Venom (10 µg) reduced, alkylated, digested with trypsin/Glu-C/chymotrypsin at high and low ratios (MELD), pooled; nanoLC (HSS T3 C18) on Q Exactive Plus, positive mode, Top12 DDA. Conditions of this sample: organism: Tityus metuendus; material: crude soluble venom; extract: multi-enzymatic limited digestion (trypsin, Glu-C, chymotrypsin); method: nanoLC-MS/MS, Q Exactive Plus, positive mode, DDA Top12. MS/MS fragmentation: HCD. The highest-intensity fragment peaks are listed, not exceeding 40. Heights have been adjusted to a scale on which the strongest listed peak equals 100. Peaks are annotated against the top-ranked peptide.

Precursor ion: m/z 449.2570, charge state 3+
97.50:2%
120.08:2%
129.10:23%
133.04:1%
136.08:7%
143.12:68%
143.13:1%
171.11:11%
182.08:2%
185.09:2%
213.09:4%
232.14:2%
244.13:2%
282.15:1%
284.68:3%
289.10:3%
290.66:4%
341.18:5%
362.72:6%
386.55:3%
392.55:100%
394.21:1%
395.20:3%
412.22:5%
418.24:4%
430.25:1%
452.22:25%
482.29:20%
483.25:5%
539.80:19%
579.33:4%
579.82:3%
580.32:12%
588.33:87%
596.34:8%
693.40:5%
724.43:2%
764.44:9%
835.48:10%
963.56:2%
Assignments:
136.08,imm(Y)
143.12,a2
171.11,b2
185.09,PD-CO internal
213.09,PD internal
232.14,y2
244.13,DK internal
282.15,y5-NH3^2
290.66,y5^2
341.18,PDK internal
392.55,y11^3
395.20,y3
412.22,PDKA internal
418.24,y8^2
430.25,y12^3
452.22,y4
482.29,y9^2
539.80,y10^2
579.33,y11-H2O^2
579.82,y11-NH3^2
580.32,y5
588.33,y11^2
596.34,PDKAAI internal
693.40,y6
764.44,y7
835.48,y8
963.56,y9
Matches:
  GLPDKAAIKGYGR (very strong)
Modified residues: none
Formula: C60H100N18O17
Monoisotopic mass: 1344.7514 Da
Precursor error: -1.6 ppm
Matched intensity: 88%
Bond coverage: 11 of 12
Neutral mass: 1344.749 Da
Order not fixed by the main ion series: G12-R13